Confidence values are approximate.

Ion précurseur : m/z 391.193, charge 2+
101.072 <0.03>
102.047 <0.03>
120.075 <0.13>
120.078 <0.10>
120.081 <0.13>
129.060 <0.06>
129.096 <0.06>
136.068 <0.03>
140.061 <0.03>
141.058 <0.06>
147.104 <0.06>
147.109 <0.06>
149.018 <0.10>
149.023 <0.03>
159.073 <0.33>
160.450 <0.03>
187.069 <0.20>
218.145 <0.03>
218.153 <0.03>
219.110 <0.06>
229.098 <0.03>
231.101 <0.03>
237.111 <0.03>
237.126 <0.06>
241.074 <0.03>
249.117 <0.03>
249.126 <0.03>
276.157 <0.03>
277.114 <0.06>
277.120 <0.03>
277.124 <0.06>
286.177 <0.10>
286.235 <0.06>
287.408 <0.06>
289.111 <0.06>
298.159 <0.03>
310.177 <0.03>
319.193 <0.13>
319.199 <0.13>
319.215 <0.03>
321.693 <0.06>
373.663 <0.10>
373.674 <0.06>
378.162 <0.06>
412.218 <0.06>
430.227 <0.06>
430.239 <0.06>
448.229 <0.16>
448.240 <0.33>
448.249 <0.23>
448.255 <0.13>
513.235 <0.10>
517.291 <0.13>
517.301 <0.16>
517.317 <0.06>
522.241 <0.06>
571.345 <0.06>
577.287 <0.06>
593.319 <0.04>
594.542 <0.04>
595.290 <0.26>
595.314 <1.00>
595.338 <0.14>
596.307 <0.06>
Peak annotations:
- immonium F, 120.081
- a2, 159.073
- b2, 187.069
- y2, 218.153
- y5(2+), 298.159
- y3, 319.199
- y4-H2O, 430.227
- y4, 448.240
- y5-H2O, 577.287
- y5, 595.314
Possible sequences:
1. DAFETAK [very likely]
Elemental formula: C34H52N8O13; Protein match: ATP synthase epsilon chain, chloroplastic (atpE, P07891); Location: 100-106; Protein's organism: Chlamydomonas reinhardtii

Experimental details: Sample species: Chlamydomonas reinhardtii. Peptides were produced with trypsin as the protease. These spectra were measured on TripleTOF 5600.